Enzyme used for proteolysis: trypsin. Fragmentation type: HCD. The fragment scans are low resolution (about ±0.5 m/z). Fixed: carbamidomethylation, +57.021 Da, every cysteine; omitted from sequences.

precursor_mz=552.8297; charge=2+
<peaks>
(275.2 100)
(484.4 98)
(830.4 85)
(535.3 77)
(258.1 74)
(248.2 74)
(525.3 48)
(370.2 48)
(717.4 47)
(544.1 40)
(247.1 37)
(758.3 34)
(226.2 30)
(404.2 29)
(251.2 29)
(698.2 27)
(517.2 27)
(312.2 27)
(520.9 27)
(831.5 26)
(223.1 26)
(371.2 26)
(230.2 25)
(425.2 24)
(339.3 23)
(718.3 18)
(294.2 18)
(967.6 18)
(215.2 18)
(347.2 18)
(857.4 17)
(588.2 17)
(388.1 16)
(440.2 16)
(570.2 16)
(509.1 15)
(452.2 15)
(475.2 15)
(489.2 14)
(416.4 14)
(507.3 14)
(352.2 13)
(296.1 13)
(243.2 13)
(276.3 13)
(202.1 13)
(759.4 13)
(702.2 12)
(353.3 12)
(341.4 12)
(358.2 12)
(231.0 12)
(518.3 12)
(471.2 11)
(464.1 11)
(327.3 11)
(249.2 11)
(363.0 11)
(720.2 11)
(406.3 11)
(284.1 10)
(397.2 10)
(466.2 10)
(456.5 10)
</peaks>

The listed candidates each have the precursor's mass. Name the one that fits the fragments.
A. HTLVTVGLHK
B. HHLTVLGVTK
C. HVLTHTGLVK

Answer: B
A count of matched b and y ions gives 7 for A, 15 for B and 7 for C.

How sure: very strong, 99%
Fragment matches: 248.2 [y2], 347.2 [y3], 404.2 [y4], 517.2 [y5], 717.4 [y7], 830.4 [y8], 967.6 [y9], 484.4 [y9++], 275.2 [b2], 388.1 [b3], 489.2 [b4], 588.2 [b5], 758.3 [b7], 857.4 [b8], 370.2 [b3-H2O], 471.2 [b4-H2O], 570.2 [b5-H2O], 247.1 [a2], 544.1 [prec-H2O++], 518.3 [y5 13C], 718.3 [y7 13C], 759.4 [b7 13C], 831.5 [y8 13C]